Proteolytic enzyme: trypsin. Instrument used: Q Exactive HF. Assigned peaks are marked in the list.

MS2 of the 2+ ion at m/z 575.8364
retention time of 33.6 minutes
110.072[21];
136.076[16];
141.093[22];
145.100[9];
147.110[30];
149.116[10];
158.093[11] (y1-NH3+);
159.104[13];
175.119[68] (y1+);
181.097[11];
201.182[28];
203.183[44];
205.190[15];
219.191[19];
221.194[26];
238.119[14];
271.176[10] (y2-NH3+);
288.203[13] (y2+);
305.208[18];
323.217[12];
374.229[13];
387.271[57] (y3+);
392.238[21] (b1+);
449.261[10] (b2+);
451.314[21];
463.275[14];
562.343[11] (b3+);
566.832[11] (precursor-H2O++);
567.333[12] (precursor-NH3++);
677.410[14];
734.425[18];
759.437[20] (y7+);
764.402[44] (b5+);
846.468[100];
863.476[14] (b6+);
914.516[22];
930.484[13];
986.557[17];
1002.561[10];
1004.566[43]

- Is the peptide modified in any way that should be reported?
  Yes, record an iTRAQ 8-plex tag on the N-terminus.

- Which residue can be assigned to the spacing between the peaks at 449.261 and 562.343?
  A residue mass of 113.084, that of leucine or isoleucine (L/I), matches the observed gap of 113.082.

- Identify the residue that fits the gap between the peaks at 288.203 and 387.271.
  The residue matching the gap of 99.068 is valine (V), residue mass 99.068.

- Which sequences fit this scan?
  (itraq8)-SGISDVLR
Confidence in the match: high

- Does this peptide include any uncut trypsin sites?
  None present.

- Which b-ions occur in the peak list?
  b1, b2, b3, b5 and b6.

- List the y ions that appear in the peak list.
  y1, y2, y3 and y7.

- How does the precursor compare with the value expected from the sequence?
  theoretical_mz=575.8403; error=-6.8 ppm.